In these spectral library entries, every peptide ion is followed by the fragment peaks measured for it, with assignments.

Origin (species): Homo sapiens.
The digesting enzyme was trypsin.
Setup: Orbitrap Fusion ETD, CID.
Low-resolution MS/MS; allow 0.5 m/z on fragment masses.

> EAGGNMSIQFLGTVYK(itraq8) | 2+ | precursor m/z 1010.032
(451.4, 22) "y1"
(542.2, 16) "b6-H2O"
(614.4, 63) "y2"
(615.4, 11) "y2 13C"
(713.5, 25) "y3"
(742.4, 17) "b8-H2O"
(743.4, 11)
(814.5, 17) "y4"
(853.5, 14)
(870.4, 11) "b9-H2O"
(871.5, 95) "y5"
(872.6, 32) "y5 13C"
(888.4, 15) "b9"
(894.4, 11)
(895.4, 13)
(905.5, 13)
(906.5, 20)
(910.5, 11)
(915.0, 11)
(953.8, 12)
(966.6, 11) "y6-H2O"
(973.5, 13)
(982.2, 18)
(983.5, 11)
(984.6, 45) "y6"
(985.6, 20) "y6 13C"
(988.7, 17)
(991.5, 64)
(992.0, 26)
(992.5, 100)
(993.3, 15)
(995.1, 15)
(995.9, 11)
(997.2, 70)
(997.7, 22)
(998.3, 12)
(1000.5, 12)
(1001.1, 12) "precursor-H2O^2+"
(1001.6, 11)
(1017.6, 14) "b10-H2O"
(1020.4, 14)
(1027.1, 11)
(1030.4, 20)
(1033.4, 13)
(1035.4, 17) "b10"
(1049.9, 13)
(1123.1, 19)
(1123.6, 14)
(1124.1, 15)
(1130.6, 15) "b11-H2O"
(1131.7, 58) "y7"
(1132.6, 25) "y7 13C"
(1148.5, 22) "b11"
(1205.5, 16) "b12"
(1209.5, 13)
(1210.0, 43)
(1242.8, 11)
(1259.7, 49) "y8"
(1260.8, 28) "y8 13C"
(1372.8, 14) "y9"
(1387.7, 21) "b14-H2O"
(1388.7, 13) "b14-H2O 13C"
(1405.7, 12) "b14"
(1459.9, 12) "y10"
Confidence in the match: 99%

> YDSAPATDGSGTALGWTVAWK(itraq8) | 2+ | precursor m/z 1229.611
(451.2, 43) "y1"
(452.3, 8) "y1 13C"
(637.4, 27) "y2"
(638.5, 8) "y2 13C"
(708.4, 48) "y3"
(807.5, 18) "y4"
(908.5, 55) "y5"
(909.6, 23) "y5 13C"
(1002.5, 26) "y17-H2O^2+"
(1003.0, 30)
(1003.5, 13)
(1011.5, 100) "y17^2+"
(1012.0, 75)
(1012.5, 80)
(1046.5, 9)
(1047.0, 9) "y18^2+"
(1047.5, 16)
(1073.8, 19)
(1074.5, 15)
(1091.0, 8)
(1094.7, 15) "y6"
(1095.7, 14)
(1105.5, 9) "b12-H2O"
(1108.5, 13)
(1114.6, 9)
(1123.5, 12) "b12"
(1151.7, 99) "y7"
(1152.6, 44) "y7 13C"
(1153.0, 12)
(1153.7, 10)
(1176.6, 12) "b13-H2O"
(1207.6, 12)
(1211.5, 20)
(1212.0, 28)
(1212.6, 15)
(1220.5, 8) "precursor-H2O^2+"
(1264.7, 30) "y8"
(1265.8, 15) "y8 13C"
(1271.5, 8)
(1272.6, 11)
(1289.6, 22) "b14-H2O"
(1291.6, 8)
(1307.6, 28) "b14"
(1308.6, 14) "b14 13C"
(1335.8, 12) "y9"
(1347.6, 8) "b15-NH3"
(1364.6, 8) "b15"
(1493.9, 17) "y11"
(1494.8, 11) "y11 13C"
(1550.7, 14) "b16"
(1551.6, 10) "b16 13C"
(1637.9, 21) "y13"
(1638.9, 21) "y13 13C"
(1653.8, 9)
(1732.8, 9) "b18-H2O"
(1750.6, 10)
(1751.6, 12)
(1752.9, 12) "y14"
(1804.6, 8)
(1821.9, 11) "b19"
(1822.7, 11) "b19 13C"
(1854.9, 13)
(1925.9, 8)
(1990.8, 8) "b20-NH3"
Confidence in the match: 99%

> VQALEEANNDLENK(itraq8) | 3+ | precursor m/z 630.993
(283.2, 10) "y2^2+"
(305.2, 8)
(323.3, 9)
(412.2, 93) "b4"
(413.2, 23) "b4 13C"
(451.3, 29) "y1"
(512.8, 8)
(513.3, 10) "a5"
(516.2, 16)
(526.4, 13)
(527.4, 20)
(531.3, 9)
(541.3, 23) "b5"
(542.3, 9) "b5 13C"
(542.8, 10) "b10^2+"
(543.3, 12)
(563.9, 15)
(565.4, 58) "y2"
(566.3, 15) "y2 13C"
(570.5, 9)
(571.3, 9)
(573.4, 11)
(575.7, 11) "y7^2+"
(578.2, 9)
(578.8, 16)
(579.4, 16)
(579.9, 11)
(586.3, 9)
(586.8, 10)
(590.8, 20)
(599.3, 26) "b11^2+"
(599.8, 15)
(600.3, 13)
(603.3, 10)
(611.4, 20) "y8^2+"
(611.9, 20)
(612.3, 47)
(613.3, 54)
(613.8, 23)
(614.2, 11)
(618.4, 16)
(619.1, 23)
(619.6, 29)
(620.0, 16)
(620.9, 31)
(621.4, 75)
(621.8, 100)
(622.3, 82)
(622.8, 75)
(623.4, 11)
(663.8, 16) "b12^2+"
(664.3, 13)
(670.3, 20) "b6"
(675.8, 15) "y9^2+"
(677.3, 9)
(694.4, 36) "y3"
(730.0, 12)
(741.4, 15) "b7"
(823.9, 9)
(832.4, 14) "y12^2+"
(833.0, 11)
(836.4, 8)
(1084.5, 19) "b10"
(1085.5, 11) "b10 13C"
Confidence in the match: 99%

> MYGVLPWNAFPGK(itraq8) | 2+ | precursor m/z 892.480
(451.3, 14) "b4 or y1"
(536.3, 10) "a5"
(564.3, 18) "b5"
(605.4, 45) "y3"
(606.4, 9) "y3 13C"
(610.9, 14) "y8^2+"
(611.4, 8)
(667.4, 17) "y9^2+"
(667.9, 8)
(669.4, 17)
(674.4, 7)
(740.4, 10)
(752.5, 18) "y4"
(760.4, 7)
(761.4, 7)
(777.5, 9)
(788.5, 12)
(789.5, 8)
(792.9, 7)
(801.9, 9)
(802.5, 8)
(854.5, 16)
(855.5, 7)
(857.4, 10)
(864.2, 8)
(865.0, 8)
(866.5, 10)
(867.0, 11)
(873.5, 11)
(873.9, 9)
(874.4, 55)
(874.9, 20)
(875.5, 28)
(880.1, 12)
(880.5, 24)
(880.8, 14)
(881.2, 12)
(883.4, 10) "precursor-H2O^2+"
(884.0, 9)
(925.5, 17)
(926.5, 7)
(937.5, 7) "y6"
(1003.5, 16)
(1004.0, 17)
(1004.5, 9)
(1032.5, 13) "b9"
(1054.5, 9)
(1060.6, 8)
(1162.5, 7) "b10-NH3"
(1173.7, 11)
(1174.6, 8)
(1179.6, 21) "b10"
(1180.6, 9) "b10 13C"
(1185.6, 14)
(1186.1, 19)
(1186.6, 11)
(1220.1, 10)
(1220.7, 100) "y8"
(1221.7, 49) "y8 13C"
(1227.6, 7)
(1228.1, 7)
(1228.6, 16)
(1229.1, 14)
(1333.8, 11) "y9"
Confidence in the match: 99%